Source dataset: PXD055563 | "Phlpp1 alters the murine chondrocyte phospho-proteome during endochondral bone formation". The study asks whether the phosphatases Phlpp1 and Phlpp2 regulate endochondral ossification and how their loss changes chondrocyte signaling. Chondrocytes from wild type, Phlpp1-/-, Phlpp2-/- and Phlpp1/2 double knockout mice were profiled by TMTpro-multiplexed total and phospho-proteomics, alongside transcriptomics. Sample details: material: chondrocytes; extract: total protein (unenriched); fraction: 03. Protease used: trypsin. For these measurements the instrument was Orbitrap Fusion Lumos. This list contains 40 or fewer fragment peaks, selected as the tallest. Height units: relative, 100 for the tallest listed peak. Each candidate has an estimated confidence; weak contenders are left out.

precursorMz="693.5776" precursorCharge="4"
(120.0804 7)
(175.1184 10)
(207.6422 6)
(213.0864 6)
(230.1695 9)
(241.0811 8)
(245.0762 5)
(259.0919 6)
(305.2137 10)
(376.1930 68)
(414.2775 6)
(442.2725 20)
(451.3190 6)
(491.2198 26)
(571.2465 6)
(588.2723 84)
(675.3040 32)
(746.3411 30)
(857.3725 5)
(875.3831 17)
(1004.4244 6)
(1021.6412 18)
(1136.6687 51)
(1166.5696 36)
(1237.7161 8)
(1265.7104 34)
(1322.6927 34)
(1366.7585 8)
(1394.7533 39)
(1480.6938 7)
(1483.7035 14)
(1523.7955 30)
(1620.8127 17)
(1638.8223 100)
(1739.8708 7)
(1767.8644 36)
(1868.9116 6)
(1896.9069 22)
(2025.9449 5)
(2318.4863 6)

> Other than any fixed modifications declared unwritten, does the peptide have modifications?
Yes, this peptide has a TMTpro tag on the N-terminus and a TMTpro tag on K3.

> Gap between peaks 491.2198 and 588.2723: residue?
The spacing comes out at 97.0525. That corresponds to proline (P), residue mass 97.0528.

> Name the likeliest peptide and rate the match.
1. (tmtpro)-HFK(tmtpro)DEEEDEEEASPDGSGR	99%

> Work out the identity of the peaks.
F immonium	120.0804
y1	175.1184
internal PD	213.0864
internal EE-H2O	241.0811
internal DE	245.0762
internal EE	259.0919
intact tag	305.2137
y4	376.1930
a1	414.2775
b1	442.2725
y5	491.2198
y6-NH3	571.2465
y6	588.2723
y7	675.3040
y8	746.3411
y9-H2O	857.3725
y9	875.3831
y10	1004.4244
b3	1021.6412
b4	1136.6687
a5	1237.7161
b5	1265.7104
a6	1366.7585
b6	1394.7533
b7	1523.7955
b8-H2O	1620.8127
b8	1638.8223
a9	1739.8708
b9	1767.8644
a10	1868.9116
b10	1896.9069
b11	2025.9449

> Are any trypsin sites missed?
1 missed, following K3.

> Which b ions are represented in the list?
b1, b3, b4, b5, b6, b7, b8, b9, b10 and b11.

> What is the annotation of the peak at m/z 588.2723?
m/z 588.2723 = y6; the last 6 residues (PDGSGR), charge 1+.

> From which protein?
Zinc finger and BTB domain-containing protein 7A (Zbtb7a, O88939), residues 525 to 543.